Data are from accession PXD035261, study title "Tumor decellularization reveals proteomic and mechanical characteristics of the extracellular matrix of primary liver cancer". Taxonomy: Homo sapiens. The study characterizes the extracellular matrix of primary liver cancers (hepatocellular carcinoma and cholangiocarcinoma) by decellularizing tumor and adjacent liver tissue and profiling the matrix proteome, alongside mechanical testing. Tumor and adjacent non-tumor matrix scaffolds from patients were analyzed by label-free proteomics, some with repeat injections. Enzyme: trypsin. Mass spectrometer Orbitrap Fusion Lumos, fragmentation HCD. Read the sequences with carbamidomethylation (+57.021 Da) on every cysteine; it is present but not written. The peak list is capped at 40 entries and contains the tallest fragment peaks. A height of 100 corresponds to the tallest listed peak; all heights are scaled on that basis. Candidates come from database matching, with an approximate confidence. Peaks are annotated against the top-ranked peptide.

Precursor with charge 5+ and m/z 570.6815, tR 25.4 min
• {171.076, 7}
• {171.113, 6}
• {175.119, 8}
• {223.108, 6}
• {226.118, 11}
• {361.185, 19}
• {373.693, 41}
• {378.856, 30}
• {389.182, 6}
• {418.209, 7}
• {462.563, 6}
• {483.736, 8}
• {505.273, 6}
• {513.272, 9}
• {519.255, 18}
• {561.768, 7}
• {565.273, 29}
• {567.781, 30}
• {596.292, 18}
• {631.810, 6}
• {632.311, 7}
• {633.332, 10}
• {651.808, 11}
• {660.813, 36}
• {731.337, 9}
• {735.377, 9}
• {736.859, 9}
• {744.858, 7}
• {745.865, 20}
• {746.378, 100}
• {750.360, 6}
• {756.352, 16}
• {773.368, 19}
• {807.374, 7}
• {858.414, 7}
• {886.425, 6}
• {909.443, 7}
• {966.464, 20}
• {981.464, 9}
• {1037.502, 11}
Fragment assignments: nothing assigned
Suggested sequence: no reliable match